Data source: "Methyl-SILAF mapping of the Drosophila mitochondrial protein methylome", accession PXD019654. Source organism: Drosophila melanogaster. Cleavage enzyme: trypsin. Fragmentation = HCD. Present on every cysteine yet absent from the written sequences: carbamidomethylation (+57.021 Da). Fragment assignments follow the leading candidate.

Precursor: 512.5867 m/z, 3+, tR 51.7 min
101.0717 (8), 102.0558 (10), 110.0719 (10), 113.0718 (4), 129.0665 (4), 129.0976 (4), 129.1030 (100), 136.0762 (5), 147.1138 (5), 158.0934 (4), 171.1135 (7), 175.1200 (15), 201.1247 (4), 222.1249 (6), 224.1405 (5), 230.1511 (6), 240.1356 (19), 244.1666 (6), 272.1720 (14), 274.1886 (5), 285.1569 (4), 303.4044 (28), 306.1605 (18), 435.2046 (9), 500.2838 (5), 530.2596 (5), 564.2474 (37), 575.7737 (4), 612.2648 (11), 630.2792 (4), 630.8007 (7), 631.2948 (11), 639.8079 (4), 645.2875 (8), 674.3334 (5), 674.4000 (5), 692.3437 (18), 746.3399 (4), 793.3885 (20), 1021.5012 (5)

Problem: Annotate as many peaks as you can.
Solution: 101.07 -> Q immonium, 102.06 -> a_1, 158.09 -> y_1-17, 175.12 -> y_1, 230.15 -> a_2, 240.14 -> b_2-18, 306.16 -> y_2, 435.20 -> y_3, 564.25 -> y_4, 575.77 -> y_9(2+), 612.26 -> b_5-18, 630.28 -> b_5, 630.80 -> y_10-18(2+), 631.29 -> y_10-17(2+), 639.81 -> y_10(2+), 674.33 -> y_5-18, 692.34 -> y_5, 793.39 -> y_6, 1021.50 -> y_8

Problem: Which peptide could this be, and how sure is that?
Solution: EKQEDITKEEMR, 0.99

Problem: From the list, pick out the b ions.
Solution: b5.

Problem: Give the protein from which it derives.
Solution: Large ribosomal subunit protein mL45 (mRpL45, Q9VCX3), residues 77 to 88.